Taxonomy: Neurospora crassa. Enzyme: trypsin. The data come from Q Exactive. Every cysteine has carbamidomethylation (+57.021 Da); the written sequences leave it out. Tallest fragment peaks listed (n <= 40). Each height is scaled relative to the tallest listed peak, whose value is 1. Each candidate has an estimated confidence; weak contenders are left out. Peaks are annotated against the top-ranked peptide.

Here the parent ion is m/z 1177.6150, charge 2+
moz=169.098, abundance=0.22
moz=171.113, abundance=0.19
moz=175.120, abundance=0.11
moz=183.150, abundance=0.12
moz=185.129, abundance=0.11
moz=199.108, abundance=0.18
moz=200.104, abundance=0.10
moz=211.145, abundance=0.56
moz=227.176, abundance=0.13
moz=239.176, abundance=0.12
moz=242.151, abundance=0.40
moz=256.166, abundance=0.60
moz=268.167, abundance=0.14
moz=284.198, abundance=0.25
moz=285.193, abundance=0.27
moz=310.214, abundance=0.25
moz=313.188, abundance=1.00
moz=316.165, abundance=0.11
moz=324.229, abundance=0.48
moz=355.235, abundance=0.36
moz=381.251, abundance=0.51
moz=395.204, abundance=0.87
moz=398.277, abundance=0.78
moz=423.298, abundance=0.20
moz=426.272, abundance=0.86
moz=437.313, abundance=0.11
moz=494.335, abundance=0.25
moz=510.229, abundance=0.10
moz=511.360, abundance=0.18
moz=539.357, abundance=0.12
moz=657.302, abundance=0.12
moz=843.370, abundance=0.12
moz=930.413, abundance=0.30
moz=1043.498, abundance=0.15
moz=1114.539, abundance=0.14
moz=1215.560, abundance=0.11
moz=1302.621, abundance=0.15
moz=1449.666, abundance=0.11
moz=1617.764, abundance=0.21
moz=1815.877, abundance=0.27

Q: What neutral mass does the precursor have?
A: It comes to 2353.215 Da, via (m/z − 1.00728) × 2.

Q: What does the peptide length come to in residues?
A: It has 22 residues.

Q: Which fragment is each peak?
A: 175.120 is y1 | 395.204 is y3 | 510.229 is y4 | 657.302 is y5 | 843.370 is y6 | 930.413 is y7 | 1043.498 is y8 | 1114.539 is y9 | 1302.621 is y11 | 1449.666 is y12 | 1617.764 is y14 | 1815.877 is y16 | 256.166 is b3 | 426.272 is b5 | 539.357 is b6 | 398.277 is a5 | 511.360 is a6 | 268.167 is int(GLP) | 284.198 is int(LLG) | 316.165 is int(PAF) | 355.235 is int(ALLG) | 381.251 is int(LGLP)

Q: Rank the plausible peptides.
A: AALLGLPTPAFSTALSWFDGYR, probability 99%

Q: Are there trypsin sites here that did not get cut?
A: It has none.

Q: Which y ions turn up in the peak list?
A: y1, y3, y4, y5, y6, y7, y8, y9, y11, y12, y14 and y16.

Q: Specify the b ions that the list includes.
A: b3, b5 and b6.

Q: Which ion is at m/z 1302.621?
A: Ion: y11. m/z: 1302.621. Corresponds to the last 11 residues (STALSWFDGYR), charge 1+.